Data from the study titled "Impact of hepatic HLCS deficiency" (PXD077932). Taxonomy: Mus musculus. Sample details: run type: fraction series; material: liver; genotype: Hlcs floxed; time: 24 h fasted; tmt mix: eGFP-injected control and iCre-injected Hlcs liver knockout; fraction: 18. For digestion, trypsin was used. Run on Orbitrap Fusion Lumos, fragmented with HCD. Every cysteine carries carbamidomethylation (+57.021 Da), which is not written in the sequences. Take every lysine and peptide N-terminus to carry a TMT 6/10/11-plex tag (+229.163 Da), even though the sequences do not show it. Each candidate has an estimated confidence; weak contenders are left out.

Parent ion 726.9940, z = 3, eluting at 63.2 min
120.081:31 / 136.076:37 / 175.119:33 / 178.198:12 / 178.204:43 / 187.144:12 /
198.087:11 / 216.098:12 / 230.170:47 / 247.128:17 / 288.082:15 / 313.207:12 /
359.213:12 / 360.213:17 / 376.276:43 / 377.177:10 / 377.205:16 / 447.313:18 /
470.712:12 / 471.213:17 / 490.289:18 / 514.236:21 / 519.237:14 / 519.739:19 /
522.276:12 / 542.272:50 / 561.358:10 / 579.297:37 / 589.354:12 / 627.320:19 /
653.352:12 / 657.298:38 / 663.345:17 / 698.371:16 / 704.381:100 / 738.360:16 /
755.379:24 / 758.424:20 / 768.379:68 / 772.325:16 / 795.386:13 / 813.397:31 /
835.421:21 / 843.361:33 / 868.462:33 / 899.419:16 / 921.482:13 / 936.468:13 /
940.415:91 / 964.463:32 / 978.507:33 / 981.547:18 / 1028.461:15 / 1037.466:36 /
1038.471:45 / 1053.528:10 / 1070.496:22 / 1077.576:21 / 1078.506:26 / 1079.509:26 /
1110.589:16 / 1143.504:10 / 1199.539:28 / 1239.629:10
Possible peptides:
  M(ox)LYDMENPPADDYFGR: 0.99
Mods: oxidation on M1
Calculated mass: 2177.9601 Da
Share of listed intensity explained: 55%
Bonds covered: 13 of 15
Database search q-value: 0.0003
Marked peaks:
- 120.081: immonium F
- 136.076: immonium Y
- 175.119: y1
- 230.170: whole tag
- 377.205: b1
- 470.712: y8(2+)
- 490.289: b2
- 519.237: y9(2+)
- 519.739: y9(2+) isotope
- 542.272: y4
- 589.354: b3-CH4SO
- 653.352: b3
- 657.298: y5
- 704.381: b4-CH4SO
- 768.379: b4
- 772.325: y6
- 835.421: b5-CH4SO
- 843.361: y7
- 899.419: b5
- 940.415: y8
- 964.463: b6-CH4SO
- 1028.461: b6
- 1037.466: y9
- 1038.471: y9 isotope
- 1078.506: b7-CH4SO
- 1079.509: b7-CH4SO isotope